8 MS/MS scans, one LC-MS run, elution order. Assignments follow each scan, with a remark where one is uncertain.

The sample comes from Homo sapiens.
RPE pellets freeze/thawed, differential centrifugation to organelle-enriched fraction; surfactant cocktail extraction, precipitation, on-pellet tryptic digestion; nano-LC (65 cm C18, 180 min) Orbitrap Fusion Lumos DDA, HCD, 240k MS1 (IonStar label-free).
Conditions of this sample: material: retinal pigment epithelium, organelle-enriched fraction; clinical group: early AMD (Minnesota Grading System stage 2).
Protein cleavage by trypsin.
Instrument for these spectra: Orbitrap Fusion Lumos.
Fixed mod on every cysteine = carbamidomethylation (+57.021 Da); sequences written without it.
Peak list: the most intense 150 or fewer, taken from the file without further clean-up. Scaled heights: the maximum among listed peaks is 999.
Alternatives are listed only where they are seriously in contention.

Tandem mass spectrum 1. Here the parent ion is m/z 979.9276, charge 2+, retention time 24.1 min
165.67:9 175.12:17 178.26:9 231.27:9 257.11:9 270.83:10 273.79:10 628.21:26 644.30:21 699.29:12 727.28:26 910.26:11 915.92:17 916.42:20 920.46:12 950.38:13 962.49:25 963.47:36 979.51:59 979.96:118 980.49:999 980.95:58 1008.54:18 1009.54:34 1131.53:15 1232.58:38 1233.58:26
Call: GDGTCHVTTASLDGESSHK
Assignment confidence: 0.60
Peaks accounted for:
1232.58  y12
727.28  b7
1233.58  y12 13C
628.21  b6
644.30  y6
1131.53  y11
699.29  a7

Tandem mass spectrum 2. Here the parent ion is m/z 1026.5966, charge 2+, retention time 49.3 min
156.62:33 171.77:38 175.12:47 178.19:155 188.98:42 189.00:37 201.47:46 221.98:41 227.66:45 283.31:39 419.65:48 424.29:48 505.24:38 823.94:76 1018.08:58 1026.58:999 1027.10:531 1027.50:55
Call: KPVVPGHVLVCPLRPVER
Assignment confidence: 0.60
Peaks accounted for:
1018.08  prec-NH3²⁺
424.29  b4
175.12  y1

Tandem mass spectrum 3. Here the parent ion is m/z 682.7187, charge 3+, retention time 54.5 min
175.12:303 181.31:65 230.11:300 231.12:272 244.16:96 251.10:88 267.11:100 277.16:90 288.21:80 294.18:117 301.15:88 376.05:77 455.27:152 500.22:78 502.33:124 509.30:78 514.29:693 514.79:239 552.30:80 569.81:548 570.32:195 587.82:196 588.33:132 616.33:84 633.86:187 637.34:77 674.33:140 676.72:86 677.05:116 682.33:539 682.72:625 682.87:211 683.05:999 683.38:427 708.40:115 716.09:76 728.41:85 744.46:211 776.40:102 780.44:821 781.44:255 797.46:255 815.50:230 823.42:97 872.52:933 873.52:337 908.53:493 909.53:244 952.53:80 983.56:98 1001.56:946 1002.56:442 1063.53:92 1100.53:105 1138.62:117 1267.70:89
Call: AAVGRPLDKHEGALETLLR
Assignment confidence: 0.99
Residues the ladder does not order: V3-R5, P6-D8, T16-L17
Peaks accounted for:
683.05  prec³⁺ 13C
1001.56  y9
872.52  y8
780.44  b8
514.29  b10-H2O²⁺
682.72  prec³⁺
569.81  y10²⁺
908.53  b9
1002.56  y9 13C
683.38  prec³⁺ 13C2
873.52  y8 13C
175.12  y1
781.44  b8 13C
909.53  b9 13C
514.79  b10-H2O²⁺ 13C
815.50  y7
744.46  y6
587.82  b11²⁺
570.32  y10²⁺ 13C
633.86  y11²⁺
455.27  b5
588.33  b11²⁺ 13C
502.33  y4
1138.62  y10
677.05  prec-H2O³⁺ 13C
708.40  b14²⁺
267.11  int. HE
983.56  y9-H2O
676.72  prec-H2O³⁺
616.33  b12²⁺
952.53  y17²⁺
288.21  y2

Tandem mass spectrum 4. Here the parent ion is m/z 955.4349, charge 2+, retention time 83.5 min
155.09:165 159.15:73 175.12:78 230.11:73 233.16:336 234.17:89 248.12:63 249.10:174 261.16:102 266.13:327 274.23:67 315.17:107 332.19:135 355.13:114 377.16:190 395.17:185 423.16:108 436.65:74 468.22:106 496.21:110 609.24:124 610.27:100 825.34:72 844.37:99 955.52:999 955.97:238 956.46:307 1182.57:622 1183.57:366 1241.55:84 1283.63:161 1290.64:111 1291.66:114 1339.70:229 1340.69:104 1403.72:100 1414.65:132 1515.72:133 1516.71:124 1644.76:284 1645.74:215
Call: HQETMTPAGLSFFQCR
Assignment confidence: 0.99
Residues the ladder does not order: H1-Q2, A8-L10, S11-F12, F13-C15
Peaks accounted for:
1182.57  y10
1183.57  y10 13C
266.13  b2
1644.76  y14
377.16  b3-H2O
395.17  b3
249.10  b2-NH3
1283.63  y11
1515.72  y13
1414.65  y12
609.24  b5-H2O
1516.71  y13 13C
496.21  b4
468.22  a4
610.27  y4
844.37  y6
175.12  y1
825.34  b7
248.12  b2-H2O

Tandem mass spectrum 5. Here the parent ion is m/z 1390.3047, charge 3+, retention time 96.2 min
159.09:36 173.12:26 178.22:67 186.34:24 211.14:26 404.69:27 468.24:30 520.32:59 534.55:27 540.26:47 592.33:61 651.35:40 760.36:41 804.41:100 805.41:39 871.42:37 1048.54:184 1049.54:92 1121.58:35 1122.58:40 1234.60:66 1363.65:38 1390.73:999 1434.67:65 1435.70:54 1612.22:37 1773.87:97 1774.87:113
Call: WSSSAAAVAVQQCHENDSPQLEPLEAEGEPFPDATTTAK
Assignment confidence: 0.60
Peaks accounted for:
1048.54  y10
1774.87  y17 13C
804.41  y8
1773.87  y17
1049.54  y10 13C
1234.60  y12
1434.67  y14
592.33  y6
760.36  b8
805.41  y8 13C
1363.65  y13
159.09  imm(W)
211.14  int. PL

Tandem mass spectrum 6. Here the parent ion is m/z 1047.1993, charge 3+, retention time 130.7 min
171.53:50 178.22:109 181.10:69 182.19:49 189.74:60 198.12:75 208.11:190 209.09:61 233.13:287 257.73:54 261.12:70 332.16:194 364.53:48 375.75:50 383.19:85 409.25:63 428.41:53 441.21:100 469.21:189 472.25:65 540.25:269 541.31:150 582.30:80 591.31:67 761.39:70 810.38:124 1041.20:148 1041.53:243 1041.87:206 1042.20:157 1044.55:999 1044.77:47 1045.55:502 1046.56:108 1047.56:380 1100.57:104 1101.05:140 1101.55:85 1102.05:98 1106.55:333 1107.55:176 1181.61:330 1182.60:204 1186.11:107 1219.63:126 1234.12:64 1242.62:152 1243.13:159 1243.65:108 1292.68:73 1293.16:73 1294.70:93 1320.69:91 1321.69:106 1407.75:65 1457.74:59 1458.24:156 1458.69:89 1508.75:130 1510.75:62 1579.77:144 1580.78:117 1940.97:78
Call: QPPYAVNGLSLTTSGMDLLHPSVGYPATPR
Assignment confidence: 0.90
Residues the ladder does not order: Q1-P2, P3-V6, N7-L9, S10-L18, P21-V23, G24-Y25, P26-R30
Peaks accounted for:
1044.55  y10
1045.55  y10 13C
1181.61  y11
233.13  int. PY-CO
540.25  b5-NH3
1041.53  prec-H2O³⁺ 13C
1041.87  prec-H2O³⁺ 13C2
1182.60  y11 13C
332.16  int. PYA
208.11  b2-H2O
469.21  b4-NH3
1243.13  y24²⁺ 13C
1042.20  prec-H2O³⁺ 13C3
1458.24  y28²⁺ 13C
1242.62  y24²⁺
541.31  y5
1041.20  prec-H2O³⁺
810.38  b8-NH3
1100.57  y21²⁺
1294.70  y12
582.30  y11-H2O²⁺
1940.97  b19-H2O
198.12  a2
761.39  y7
261.12  int. PY
591.31  y11²⁺
1234.12  y24-NH3²⁺
209.09  b2-NH3
1457.74  y28²⁺

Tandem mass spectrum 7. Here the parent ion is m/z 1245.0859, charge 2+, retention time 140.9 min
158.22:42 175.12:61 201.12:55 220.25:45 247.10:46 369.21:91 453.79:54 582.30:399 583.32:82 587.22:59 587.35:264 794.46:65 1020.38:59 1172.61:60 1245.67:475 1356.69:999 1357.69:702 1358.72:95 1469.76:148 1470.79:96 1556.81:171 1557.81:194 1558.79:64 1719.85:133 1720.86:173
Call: EDGSFSFYSLPSGGYTVIPFYR
Assignment confidence: 0.90
Residues the ladder does not order: E1-F7, P11-S12, G13-T16, V17-I18, P19-Y21
Peaks accounted for:
1356.69  y12
1357.69  y12 13C
582.30  y4
1557.81  y14 13C
1720.86  y15 13C
1556.81  y14
1469.76  y13
1719.85  y15
794.46  y6
175.12  y1
1172.61  y10
1020.38  b9
201.12  int. SL

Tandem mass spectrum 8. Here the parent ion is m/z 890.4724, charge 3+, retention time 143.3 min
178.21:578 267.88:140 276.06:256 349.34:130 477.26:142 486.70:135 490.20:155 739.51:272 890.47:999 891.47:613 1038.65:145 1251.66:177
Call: DCLTPVMAVNMLTQQEVPVVILAK
Assignment confidence: 0.60
Peaks accounted for:
739.51  y7
276.06  b2
490.20  b4